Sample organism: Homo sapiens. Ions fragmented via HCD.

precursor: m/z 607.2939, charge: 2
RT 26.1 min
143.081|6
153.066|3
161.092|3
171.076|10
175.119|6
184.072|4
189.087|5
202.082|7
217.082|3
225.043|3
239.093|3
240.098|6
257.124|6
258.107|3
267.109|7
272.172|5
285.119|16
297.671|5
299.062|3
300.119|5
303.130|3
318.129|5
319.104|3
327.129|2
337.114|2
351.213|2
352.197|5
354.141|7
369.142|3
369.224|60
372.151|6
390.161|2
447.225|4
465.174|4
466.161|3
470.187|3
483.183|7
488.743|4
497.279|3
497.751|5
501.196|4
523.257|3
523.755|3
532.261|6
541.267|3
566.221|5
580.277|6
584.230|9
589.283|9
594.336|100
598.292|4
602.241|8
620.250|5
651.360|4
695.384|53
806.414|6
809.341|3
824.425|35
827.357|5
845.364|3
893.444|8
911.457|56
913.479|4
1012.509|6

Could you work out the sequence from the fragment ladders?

Converting the precursor at m/z 607.2939 (2+) to neutral mass gives 1212.573 Da.

y ions, from the C-terminus, starting at water plus a proton (19.018):
y1 175.119: +156.101 = R
y2 272.172: +97.053 = P
y3 369.224: +97.052 = P
y4 497.279: +128.055 = Q
y5 594.336: +97.057 = P
y6 695.384: +101.048 = T
y7 824.425: +129.041 = E
y8 911.457: +87.032 = S
y9 1012.509: +101.052 = T
Subtracting the last y ion from MH+: 201.07 = a gap consistent with N + S

b ladder as read from the N-terminus, with a proton (1.007) as the base:
b? 202.082: +201.075 = a gap consistent with N + S
b? 303.130: +101.048 = T
b? 390.161: +87.031 = S
b? 620.250: +230.089 = a gap consistent with E + T, or M + V
b? 845.364: +225.114 = a gap consistent with P + Q
Gap from the last b ion to MH+ - H2O: 350.21 = unidentified residues

These steps get as far as (201.075 Da)TSETPQPPR, leaving the gaps open.

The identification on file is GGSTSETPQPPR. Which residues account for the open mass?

The gap of 201.075 is GGS, calculated 201.075.
Total: 1212.573 Da calculated, 1212.573 Da from the precursor.

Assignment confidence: 99%
Peaks accounted for: 594.34 = y5 | 369.22 = y3 | 911.46 = y8 | 695.38 = y6 | 824.43 = y7 | 285.12 = b4-H2O | 171.08 = internal ST-H2O | 602.24 = b7-H2O | 893.44 = y8-H2O | 202.08 = b3 | 372.15 = b5-H2O | 1012.51 = y9 | 806.41 = y7-H2O | 175.12 = y1 | 497.75 = y9-H2O²⁺ | 827.36 = b9-H2O | 318.13 = internal TSE | 620.25 = b7 | 300.12 = internal TSE-H2O | 352.20 = y3-NH3 | 189.09 = internal ST | 272.17 = y2 | 501.20 = b6-H2O | 184.07 = b3-H2O | 598.29 = precursor-H2O²⁺ | 447.23 = y8-H2O²⁺ | 497.28 = y4 | 845.36 = b9 | 161.09 = internal ST-CO | 541.27 = y10-H2O²⁺ | 217.08 = internal SE | 303.13 = b4 | 351.21 = y3-H2O | 390.16 = b5